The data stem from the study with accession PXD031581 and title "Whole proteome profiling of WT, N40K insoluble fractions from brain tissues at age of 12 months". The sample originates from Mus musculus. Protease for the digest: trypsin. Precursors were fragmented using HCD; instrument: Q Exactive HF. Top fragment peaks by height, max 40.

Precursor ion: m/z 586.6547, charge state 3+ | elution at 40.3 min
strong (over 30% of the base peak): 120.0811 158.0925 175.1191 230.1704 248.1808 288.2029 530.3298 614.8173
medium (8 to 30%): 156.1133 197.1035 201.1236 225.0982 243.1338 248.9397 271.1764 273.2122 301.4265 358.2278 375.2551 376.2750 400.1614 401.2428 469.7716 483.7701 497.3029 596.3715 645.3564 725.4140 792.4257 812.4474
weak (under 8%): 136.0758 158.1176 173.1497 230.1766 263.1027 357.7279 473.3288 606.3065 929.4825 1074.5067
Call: [TMT6plex]-QRVESHFDLELR
Match confidence: 99%
Molecular formula: C74[13C]4H125N22[15N]O23 | Precursor mass error: -0.0 ppm | Explained intensity: 73% | Bond coverage: 7 of 11 | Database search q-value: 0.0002 | Protein: Pre-mRNA-processing-splicing factor 8 (Prpf8, Q99PV0) | Protein positions: 675-686 | Neutral mass: 1756.942 Da
What each peak is: y1 at 175.1191, y2 at 288.2029, y4 at 530.3298, y5 at 645.3564, y6 at 792.4257, y7 at 929.4825, b1 at 358.2278, b6^2 at 483.7701, b8^2 at 614.8173, y1-NH3 at 158.0925, y2-NH3 at 271.1764, b2-NH3 at 497.3029, b3-NH3 at 596.3715, b4-NH3 at 725.4140, b5-NH3 at 812.4474, b8-NH3^2 at 606.3065, int. SH-CO at 197.1035, int. SH at 225.0982, int. LE at 243.1338, int. FD at 263.1027, int. HFD at 400.1614, imm(F) at 120.0811, cleaved tag at 230.1704